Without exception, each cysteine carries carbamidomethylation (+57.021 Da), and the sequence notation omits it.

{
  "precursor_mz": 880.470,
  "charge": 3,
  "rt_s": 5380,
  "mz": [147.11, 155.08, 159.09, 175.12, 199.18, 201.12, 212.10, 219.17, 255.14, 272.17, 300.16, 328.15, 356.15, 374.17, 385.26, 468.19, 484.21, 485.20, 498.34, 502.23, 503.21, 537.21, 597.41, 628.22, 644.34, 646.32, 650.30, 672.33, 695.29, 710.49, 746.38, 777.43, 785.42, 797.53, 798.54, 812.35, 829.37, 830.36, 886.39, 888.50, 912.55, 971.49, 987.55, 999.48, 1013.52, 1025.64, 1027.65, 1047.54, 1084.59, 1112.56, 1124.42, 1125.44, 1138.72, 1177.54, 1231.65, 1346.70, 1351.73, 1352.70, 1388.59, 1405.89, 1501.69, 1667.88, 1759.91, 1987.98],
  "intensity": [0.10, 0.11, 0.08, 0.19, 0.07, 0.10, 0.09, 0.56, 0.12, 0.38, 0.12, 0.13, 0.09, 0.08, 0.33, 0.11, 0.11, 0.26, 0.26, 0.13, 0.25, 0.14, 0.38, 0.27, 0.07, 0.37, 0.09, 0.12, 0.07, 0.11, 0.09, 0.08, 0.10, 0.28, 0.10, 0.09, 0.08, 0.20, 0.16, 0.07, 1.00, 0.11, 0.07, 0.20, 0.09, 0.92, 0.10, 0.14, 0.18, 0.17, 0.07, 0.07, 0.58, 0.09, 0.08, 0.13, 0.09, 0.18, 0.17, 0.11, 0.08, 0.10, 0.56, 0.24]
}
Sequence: TGGSAQ(+0.98)PETPYSGPGLLIDSLVLLPR (prob. 70%) or another sequence or form (prob. 30%)
Assignments: 175.12: y1; 272.17: y2; 385.26: y3; 498.34: y4; 597.41: y5; 710.49: y6; 797.53: y7; 912.55: y8; 1025.64: y9; 1138.72: y10; 374.17: b5; 503.21: b6; 830.36: b9; 1388.59: b15; 1501.69: b16; 255.14: y2-NH3; 356.15: b5-H2O; 485.20: b6-H2O; 812.35: b9-H2O; 155.08: int. GP; 201.12: int. SL; 212.10: int. GPG; 328.15: int. PET

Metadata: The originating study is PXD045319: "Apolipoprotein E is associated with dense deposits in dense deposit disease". This one is from Homo sapiens. Recorded for this sample: material: laser-microdissected glomeruli (FFPE kidney biopsy); clinical group: dense deposit disease. Protease: trypsin.